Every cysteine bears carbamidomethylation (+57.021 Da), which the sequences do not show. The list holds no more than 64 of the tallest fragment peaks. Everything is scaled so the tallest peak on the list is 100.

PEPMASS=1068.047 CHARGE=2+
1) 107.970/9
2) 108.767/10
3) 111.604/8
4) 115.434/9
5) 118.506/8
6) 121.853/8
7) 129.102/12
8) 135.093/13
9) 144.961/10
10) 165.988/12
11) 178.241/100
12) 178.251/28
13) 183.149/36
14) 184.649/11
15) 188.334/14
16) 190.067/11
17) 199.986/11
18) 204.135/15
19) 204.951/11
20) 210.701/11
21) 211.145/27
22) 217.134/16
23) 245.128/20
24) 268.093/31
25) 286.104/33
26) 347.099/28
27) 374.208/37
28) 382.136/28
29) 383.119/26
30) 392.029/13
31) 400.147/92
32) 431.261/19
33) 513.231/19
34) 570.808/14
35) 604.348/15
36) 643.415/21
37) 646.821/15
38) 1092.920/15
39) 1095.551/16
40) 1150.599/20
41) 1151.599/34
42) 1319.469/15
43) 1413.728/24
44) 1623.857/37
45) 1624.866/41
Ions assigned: 431.261 y4; 643.415 y6 +IV; 1150.599 y10; 286.104 b2 +(+42.01)-EN; 400.147 b3 +N; 513.231 b4 +L; 129.102 y1-H2O; 268.093 b2-H2O; 382.136 b3-H2O; 383.119 b3-NH3; 374.208 int. PIY
ID: (+42.01)-ENNLPIYVFNMDIVGNLK, about even, 40%
Observed mass: 2134.079 Da

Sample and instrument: Species: Prevotella intermedia ATCC 25611 = DSM 20706. Conditions of this sample: strain: ATCC 25611. Protease for the digest: trypsin. Fragment spectra were generated by HCD and measured on Orbitrap Fusion Lumos.